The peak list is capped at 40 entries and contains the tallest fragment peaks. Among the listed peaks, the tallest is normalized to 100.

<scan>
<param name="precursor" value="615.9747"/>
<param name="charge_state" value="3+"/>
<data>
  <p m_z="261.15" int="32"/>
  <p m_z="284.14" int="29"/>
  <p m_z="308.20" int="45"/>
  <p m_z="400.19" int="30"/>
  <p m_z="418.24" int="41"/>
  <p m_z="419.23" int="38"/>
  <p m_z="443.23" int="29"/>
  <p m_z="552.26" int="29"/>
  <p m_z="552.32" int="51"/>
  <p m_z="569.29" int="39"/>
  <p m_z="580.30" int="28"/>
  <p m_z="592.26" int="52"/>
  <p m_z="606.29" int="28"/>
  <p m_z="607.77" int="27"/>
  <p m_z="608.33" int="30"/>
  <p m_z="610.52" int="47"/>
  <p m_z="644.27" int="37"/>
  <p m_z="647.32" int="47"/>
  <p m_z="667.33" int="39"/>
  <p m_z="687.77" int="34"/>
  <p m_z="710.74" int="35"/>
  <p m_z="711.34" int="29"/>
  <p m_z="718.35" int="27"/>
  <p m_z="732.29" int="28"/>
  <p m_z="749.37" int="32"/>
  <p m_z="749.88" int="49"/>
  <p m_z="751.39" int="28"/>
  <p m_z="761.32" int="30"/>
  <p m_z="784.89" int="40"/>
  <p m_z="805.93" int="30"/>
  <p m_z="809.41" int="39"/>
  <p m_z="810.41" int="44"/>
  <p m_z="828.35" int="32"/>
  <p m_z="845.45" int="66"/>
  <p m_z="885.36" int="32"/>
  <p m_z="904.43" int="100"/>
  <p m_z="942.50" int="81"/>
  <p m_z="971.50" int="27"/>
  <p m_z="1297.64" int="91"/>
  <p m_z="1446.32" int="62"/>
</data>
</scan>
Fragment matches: 261.15: y2 +NK | 647.32: y5 +WEA | 718.35: y6 +A | 904.43: y7 +W | 809.41: y13++ | 942.50: b8 | 443.23: y4-H2O | 749.37: b12-NH3++ | 784.89: b13-NH3++ | 308.20: internal PPL
Plausible peptides:
1) EVYKDPPLWAWEANK (90%)
Modified residues: none
Formula: C88H124N20O24
Calculated mass: 1844.9097 Da
Error: -4.0 ppm
Explained intensity: 29%
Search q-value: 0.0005
Protein's organism: Mus musculus
Observed mass: 1844.902 Da
Residues whose order the peaks leave open: E1-V2, Y3-L8, W11-A13, N14-K15

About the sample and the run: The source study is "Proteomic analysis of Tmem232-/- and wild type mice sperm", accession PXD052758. Sample from Mus musculus. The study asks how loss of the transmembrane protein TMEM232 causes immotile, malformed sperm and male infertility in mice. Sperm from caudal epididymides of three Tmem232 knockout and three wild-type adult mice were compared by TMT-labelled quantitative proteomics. Recorded for this sample: material: sperm from caudal epididymis; time: 8 weeks old; multiplexed genotypes: Tmem232 knockout and wild type. Proteolysis: trypsin. Instrument for these spectra: timsTOF Pro. Multiply charged fragments may be listed at their singly charged m/z, since the data were charge-deconvoluted.